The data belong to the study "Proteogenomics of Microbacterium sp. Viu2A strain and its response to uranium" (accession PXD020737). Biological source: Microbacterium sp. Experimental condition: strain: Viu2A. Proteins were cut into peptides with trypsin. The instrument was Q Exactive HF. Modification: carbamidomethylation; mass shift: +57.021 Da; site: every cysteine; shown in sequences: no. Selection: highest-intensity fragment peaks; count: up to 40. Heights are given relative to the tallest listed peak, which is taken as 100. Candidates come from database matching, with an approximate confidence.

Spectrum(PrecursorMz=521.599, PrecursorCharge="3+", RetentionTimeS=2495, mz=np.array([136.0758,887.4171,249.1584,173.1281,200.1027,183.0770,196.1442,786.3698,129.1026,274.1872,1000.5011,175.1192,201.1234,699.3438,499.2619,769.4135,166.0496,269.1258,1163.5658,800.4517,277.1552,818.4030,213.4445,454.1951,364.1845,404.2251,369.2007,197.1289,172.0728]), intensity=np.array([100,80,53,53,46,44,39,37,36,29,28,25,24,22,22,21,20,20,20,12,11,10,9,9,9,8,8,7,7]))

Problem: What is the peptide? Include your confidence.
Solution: AQSIYITSAEGHTGK (prob. 0.99)

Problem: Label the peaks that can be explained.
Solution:
y1-H2O	129.1026
Y immonium	136.0758
internal SI-CO	173.1281
b2-NH3	183.0770
b2	200.1027
internal SI	201.1234
internal IY-CO	249.1584
b3-H2O	269.1258
internal IY	277.1552
internal SIY	364.1845
y5	499.2619
y7	699.3438
y8	786.3698
y9	887.4171
y10	1000.5011
y11	1163.5658

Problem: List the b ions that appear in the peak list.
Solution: b2.